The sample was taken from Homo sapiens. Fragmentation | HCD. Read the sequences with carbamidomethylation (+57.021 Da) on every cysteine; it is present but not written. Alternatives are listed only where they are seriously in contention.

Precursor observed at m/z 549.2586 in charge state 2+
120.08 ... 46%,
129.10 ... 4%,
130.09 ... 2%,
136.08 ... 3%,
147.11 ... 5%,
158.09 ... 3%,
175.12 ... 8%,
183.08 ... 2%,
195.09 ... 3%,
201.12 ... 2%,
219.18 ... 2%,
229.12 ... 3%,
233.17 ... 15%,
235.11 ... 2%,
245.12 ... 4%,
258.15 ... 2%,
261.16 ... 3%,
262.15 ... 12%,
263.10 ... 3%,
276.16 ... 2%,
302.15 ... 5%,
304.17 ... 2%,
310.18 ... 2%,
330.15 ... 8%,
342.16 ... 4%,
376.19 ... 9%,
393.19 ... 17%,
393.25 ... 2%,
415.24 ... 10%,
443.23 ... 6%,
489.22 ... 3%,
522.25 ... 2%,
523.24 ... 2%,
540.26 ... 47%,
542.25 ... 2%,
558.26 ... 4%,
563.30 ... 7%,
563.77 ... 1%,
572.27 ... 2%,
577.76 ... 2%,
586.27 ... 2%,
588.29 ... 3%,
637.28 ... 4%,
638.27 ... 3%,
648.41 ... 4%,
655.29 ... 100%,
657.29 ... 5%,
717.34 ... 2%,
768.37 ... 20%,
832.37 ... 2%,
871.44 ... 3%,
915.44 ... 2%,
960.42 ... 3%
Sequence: [Gln->pyro-Glu]-QAFIDFMSR
Reliability: secure
Theoretical neutral mass: 1096.5012 Da
Precursor error: +1.3 ppm
Neutral mass: 1096.503 Da
Order taken from the database: Q1-A2
Fragment matches: 120.08 imm F; 158.09 y1-NH3; 175.12 y1; 183.08 b2; 201.12 int ID-CO; 229.12 int ID; 233.17 int FI-CO; 235.11 int DF-CO; 245.12 y2-NH3; 261.16 int FI; 262.15 y2; 263.10 int DF; 302.15 a3; 330.15 b3; 376.19 int FID; 393.19 y3; 415.24 a4; 443.23 b4; 522.25 y4-H2O; 523.24 y4-NH3; 540.26 y4; 558.26 b5; 637.28 y5-H2O; 638.27 y5-NH3; 655.29 y5; 768.37 y6; 915.44 y7